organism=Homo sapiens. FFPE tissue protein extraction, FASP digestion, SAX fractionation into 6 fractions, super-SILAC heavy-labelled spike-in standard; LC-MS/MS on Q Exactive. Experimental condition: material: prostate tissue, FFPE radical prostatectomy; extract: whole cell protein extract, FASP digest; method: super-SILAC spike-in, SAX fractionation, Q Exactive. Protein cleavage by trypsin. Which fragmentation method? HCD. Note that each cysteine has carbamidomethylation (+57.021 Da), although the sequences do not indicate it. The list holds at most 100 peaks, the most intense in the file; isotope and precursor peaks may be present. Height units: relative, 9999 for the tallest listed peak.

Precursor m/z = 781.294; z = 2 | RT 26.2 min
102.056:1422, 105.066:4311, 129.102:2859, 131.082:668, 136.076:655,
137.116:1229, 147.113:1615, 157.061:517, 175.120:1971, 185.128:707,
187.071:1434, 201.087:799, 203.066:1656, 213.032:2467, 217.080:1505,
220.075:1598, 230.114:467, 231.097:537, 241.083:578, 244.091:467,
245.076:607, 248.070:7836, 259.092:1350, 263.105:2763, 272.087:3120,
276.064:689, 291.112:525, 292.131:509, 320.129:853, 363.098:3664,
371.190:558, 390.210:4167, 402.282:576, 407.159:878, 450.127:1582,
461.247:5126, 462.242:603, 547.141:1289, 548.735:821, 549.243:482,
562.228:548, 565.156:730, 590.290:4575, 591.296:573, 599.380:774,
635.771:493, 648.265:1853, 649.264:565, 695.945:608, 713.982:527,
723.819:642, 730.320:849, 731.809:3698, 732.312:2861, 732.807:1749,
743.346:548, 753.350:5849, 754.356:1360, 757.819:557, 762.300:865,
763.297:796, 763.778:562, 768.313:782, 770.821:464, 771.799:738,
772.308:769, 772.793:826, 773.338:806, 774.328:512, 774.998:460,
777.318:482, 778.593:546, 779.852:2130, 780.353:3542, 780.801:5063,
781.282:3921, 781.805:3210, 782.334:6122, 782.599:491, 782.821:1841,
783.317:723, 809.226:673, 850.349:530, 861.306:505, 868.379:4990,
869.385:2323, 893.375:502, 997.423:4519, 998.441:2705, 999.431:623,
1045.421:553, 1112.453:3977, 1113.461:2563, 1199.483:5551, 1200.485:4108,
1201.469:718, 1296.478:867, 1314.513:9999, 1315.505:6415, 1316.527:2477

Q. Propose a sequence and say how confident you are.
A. SCDSDEDYEAGGTR
Reliability: 0.99

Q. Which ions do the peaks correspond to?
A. 102.056 [E immonium], 136.076 [Y immonium], 175.120 [y1], 201.087 [internal-EA], 203.066 [internal-DS], 217.080 [internal-DE-CO], 220.075 [a2], 245.076 [internal-DE], 248.070 [b2], 276.064 [internal-CD], 363.098 [b3], 390.210 [y4], 450.127 [b4], 461.247 [y5], 547.141 [b5-H2O], 565.156 [b5], 590.290 [y6], 591.296 [y6 13C], 753.350 [y7], 754.356 [y7 13C], 809.226 [b7], 868.379 [y8], 869.385 [y8 13C], 997.423 [y9], 1112.453 [y10], 1113.461 [y10 13C], 1199.483 [y11], 1200.485 [y11 13C], 1314.513 [y12], 1315.505 [y12 13C]

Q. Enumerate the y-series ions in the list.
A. y1, y4, y5, y6, y7, y8, y9, y10, y11 and y12.